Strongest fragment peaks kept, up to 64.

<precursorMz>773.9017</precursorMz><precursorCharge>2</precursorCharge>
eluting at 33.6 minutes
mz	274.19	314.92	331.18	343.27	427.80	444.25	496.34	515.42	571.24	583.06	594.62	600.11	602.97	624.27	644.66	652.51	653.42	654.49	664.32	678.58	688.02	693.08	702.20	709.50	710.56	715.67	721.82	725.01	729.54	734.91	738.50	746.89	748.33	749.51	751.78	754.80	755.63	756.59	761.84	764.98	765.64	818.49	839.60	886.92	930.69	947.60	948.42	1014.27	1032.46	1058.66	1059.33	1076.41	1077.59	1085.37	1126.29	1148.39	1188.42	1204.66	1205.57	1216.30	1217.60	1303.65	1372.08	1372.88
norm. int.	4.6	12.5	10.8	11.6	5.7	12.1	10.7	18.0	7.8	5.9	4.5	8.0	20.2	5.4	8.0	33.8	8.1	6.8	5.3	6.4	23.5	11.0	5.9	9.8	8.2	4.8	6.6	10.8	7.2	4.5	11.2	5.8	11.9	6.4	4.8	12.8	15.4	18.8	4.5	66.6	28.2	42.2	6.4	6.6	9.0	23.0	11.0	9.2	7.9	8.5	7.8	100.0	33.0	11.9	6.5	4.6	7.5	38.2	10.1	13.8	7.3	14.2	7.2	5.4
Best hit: ATAVKEEC[Propionamide]EALGVR (very high)
Formula: C64H111N19O23S
Monoisotopic mass: 1545.7821 Da
Bond coverage: 11 of 13
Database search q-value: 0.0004
Fragment ions: 274.19: y2, 331.18: y3, 343.27: b4, 444.25: y4, 515.42: y5, 602.97: y10++, 652.51: y11++, 688.02: y12++, 738.50: y13++, 764.98: parent-H2O++, 818.49: y7, 947.60: y8, 948.42: y8 isotope, 1032.46: b9, 1076.41: y9, 1077.59: y9 isotope, 1085.37: b10-H2O, 1204.66: y10, 1205.57: y10 isotope, 1303.65: y11

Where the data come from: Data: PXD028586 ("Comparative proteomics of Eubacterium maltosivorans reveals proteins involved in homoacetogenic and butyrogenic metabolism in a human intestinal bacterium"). Sample: Eubacterium maltosivorans. Eubacterium maltosivorans, a human intestinal acetogen, was grown on lactate plus acetate, on H2/CO2, or on glucose to find proteins involved in lactate use and in the Wood-Ljungdahl pathway. Cell proteomes from each growth condition (three biological replicates each) were compared. Sample conditions: material: cells; time: late exponential phase. Digested with trypsin. For these measurements the instrument was LTQ Orbitrap and fragmentation was done by CID. Fragment tolerance: 0.5 m/z.